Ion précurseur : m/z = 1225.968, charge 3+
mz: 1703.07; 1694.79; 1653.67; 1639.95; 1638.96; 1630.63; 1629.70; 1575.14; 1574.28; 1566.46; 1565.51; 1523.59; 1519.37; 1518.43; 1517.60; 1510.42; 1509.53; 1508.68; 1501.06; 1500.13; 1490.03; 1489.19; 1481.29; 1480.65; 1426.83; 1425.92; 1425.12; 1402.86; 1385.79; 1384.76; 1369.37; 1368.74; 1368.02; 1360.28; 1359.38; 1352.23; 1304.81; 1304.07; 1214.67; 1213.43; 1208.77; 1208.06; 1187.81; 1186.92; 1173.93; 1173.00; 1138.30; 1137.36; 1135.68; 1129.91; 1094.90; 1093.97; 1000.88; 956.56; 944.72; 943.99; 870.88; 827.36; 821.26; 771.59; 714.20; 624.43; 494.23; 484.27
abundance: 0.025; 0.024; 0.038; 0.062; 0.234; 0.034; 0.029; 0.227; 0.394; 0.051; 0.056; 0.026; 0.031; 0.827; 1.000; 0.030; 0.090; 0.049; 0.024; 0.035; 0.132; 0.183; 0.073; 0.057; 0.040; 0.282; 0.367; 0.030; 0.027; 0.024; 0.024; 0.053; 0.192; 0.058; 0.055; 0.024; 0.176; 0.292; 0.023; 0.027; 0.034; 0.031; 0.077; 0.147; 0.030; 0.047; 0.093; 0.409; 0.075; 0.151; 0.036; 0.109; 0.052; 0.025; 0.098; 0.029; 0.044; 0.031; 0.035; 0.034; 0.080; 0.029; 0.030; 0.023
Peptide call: GTIQELGQNQYAVSGEIFVVDRN(deam)TVEITELPVR (possible, 50%) / GTIQELGQN(deam)QYAVSGEIFVVDRNTVEITELPVR (unlikely, 15%) / GTIQELGQNQ(deam)YAVSGEIFVVDRNTVEITELPVR (unlikely, 15%) / none of these (unlikely, 20%)
Measured neutral mass: 3674.882 Da
Annotation for the first candidate: [(1517.60, "y27(2+)"), (1137.36, "y20(2+)"), (1574.28, "y28(2+)"), (1425.12, "y25(2+) or b26(2+)"), (1304.07, "b12 or y23(2+)"), (1638.96, "y29(2+)"), (944.72, "y16(2+)"), (1653.67, "b30(2+)"), (1402.86, "b13"), (1703.07, "y30(2+)")]

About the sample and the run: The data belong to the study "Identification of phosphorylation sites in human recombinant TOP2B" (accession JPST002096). Sample from Homo sapiens. Sample details: strain: HEK293 (protein source); material: recombinant deubiquitinated TOP2B protein, gel band; treatment: none (ERK storage buffer); method: nano C18 LC-MS/MS, LTQ-Orbitrap Velos Pro, CID top-10. Proteolytic enzyme: trypsin. Method used for fragmentation: CID. Expect fragment mass errors of up to 0.5 m/z.